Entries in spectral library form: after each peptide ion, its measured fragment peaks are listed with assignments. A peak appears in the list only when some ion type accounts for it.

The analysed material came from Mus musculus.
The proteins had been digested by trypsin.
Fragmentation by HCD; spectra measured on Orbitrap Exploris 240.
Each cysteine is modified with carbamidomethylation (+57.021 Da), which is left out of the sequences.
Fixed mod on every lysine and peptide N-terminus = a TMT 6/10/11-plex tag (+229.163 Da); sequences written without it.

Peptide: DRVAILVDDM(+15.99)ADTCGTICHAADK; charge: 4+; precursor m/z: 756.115
110.0698/0.60 (imm(H))
133.0410/0.21 (imm(C(cam)))
209.1002/0.08 (internal HA)
230.1665/0.28 (whole tag)
251.1489/0.07 (b2^2)
298.0918/0.14 (internal CH)
301.0920/0.07 (internal TCG-18)
319.1016/0.08 (internal TCG)
336.2002/0.07 (b4^2)
369.1281/0.06 (internal CHA)
376.2700/0.50 (y1)
385.7161/0.15 (y5^2)
392.7413/0.12 (b5^2)
449.2830/0.23 (b6^2)
465.7303/0.13 (y6^2)
491.2952/0.28 (y2)
498.8163/0.22 (b7^2)
556.3290/0.39 (b8^2)
562.3313/0.79 (y3)
583.3312/0.05 (b3-17)
601.3051/0.05 (y9^2)
613.8410/0.70 (b9^2)
633.3672/1.00 (y4)
654.3666/0.14 (b4-17)
671.3939/0.06 (b4)
687.3561/0.16 (b10^2)
722.8776/0.08 (b11^2)
731.8399/0.08 (y11^2)
740.1164/0.08 (precursor-64^4)
767.4487/0.15 (b5-17)
770.4228/0.38 (y5)
780.3896/0.24 (b12^2)
784.4734/0.15 (b5)
789.3541/0.07 (y12^2)
830.9097/0.05 (b13^2)
869.5640/0.06 (a6)
880.5324/0.06 (b6-17)
897.5566/0.18 (b6)
930.4507/0.32 (y6)
939.4349/0.06 (b15^2)
980.9542/0.08 (b16-18^2)
989.9595/0.06 (b16^2)
996.6265/0.08 (b7)
1043.5323/0.07 (y7)
1111.6475/0.12 (b8)
1226.6750/0.11 (b9)
1495.7714/0.05 (b12-64)
Probability: 0.99

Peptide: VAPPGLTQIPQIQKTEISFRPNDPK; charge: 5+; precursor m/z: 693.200
120.0791/0.03 (imm(F))
198.1206/0.03 (internal PQ-28)
212.0995/0.03 (internal PN)
226.1153/0.13 (internal PQ)
230.1101/0.13 (internal TQ)
230.1666/0.15 (whole tag)
301.2394/0.03 (a1)
329.2333/0.07 (b1)
339.1976/0.03 (internal QIP)
376.2703/0.05 (y1)
400.2698/0.31 (b2)
473.3214/0.52 (y2)
497.3209/0.07 (b3)
595.3205/0.03 (y8^2)
630.6906/0.04 (y12^3)
651.3928/0.54 (b5)
651.8619/0.05 (y9^2)
673.3757/0.05 (y13^3)
711.0693/0.07 (y14^3)
716.3812/0.03 (y10^2)
736.4788/0.06 (a6)
753.7543/0.03 (y15^3)
764.4740/0.24 (b6)
766.9049/0.03 (y11^2)
767.4066/0.05 (y11^2 iso1)
786.1047/0.55 (y16^3)
786.4390/1.00 (y16^3 iso1)
799.4387/0.07 (y5)
823.7994/0.03 (y17^3)
824.1329/0.08 (y17^3 iso1)
847.5099/0.07 (b7-18)
865.5200/0.08 (b7)
993.5770/0.11 (b8)
Probability: 0.99